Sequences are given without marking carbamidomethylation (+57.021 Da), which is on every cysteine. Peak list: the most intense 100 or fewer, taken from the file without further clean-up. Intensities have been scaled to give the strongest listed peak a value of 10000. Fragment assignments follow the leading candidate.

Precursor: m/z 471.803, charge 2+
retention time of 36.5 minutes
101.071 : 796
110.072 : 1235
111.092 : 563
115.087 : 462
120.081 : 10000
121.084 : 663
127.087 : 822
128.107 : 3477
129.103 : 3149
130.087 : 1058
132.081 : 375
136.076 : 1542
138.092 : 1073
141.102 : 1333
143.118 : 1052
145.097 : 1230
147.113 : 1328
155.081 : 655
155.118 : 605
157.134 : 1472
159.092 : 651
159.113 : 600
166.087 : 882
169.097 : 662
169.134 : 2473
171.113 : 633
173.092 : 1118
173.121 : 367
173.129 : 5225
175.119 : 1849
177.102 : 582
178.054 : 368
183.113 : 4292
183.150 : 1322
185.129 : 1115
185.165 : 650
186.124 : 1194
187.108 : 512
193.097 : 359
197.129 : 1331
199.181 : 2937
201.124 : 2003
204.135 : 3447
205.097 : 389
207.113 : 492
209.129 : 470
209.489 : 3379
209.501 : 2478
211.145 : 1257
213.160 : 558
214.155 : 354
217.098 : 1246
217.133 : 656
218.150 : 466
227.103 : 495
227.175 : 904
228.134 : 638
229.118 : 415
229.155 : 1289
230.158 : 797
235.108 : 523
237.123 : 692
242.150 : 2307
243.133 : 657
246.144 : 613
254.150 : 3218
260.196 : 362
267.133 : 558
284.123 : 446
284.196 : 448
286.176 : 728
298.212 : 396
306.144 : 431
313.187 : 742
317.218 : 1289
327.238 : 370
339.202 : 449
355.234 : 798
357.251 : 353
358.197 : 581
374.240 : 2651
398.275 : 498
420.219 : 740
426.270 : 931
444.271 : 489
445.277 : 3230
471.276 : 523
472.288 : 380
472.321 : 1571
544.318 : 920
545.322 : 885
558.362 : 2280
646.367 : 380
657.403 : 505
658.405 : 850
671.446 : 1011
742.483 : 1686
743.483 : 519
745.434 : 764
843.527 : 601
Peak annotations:
147.113  y1 +K
204.135  y2 +G
317.218  y3 +L
374.240  y4 +G
445.277  y5 +A
558.362  y6 +I
671.446  y7 +L
742.483  y8 +A
843.527  y9 +T
201.124  b2 +VT
129.103  y1-H2O
130.087  y1-NH3
186.124  y2-H2O
187.108  y2-NH3
183.113  b2-H2O
254.150  b3-H2O
173.129  a2
228.134  int(GLG)
242.150  int(IAG)
286.176  int(TAL)
298.212  int(ALI)
355.234  int(LIAG)
743.483  y8 13C
Candidate: VTALIAGLGK 0.99
Calculated monoisotopic mass: 941.5910 Da; Cleavages seen: 9 of 9; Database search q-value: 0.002; Stretches of unproven order: none

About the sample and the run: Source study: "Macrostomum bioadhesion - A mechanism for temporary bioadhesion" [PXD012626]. Organism: Macrostomum lignano. Conditions of this sample: strain: DV1. Protein digestion was performed with trypsin. MS2 spectra: HCD, acquired on Q Exactive.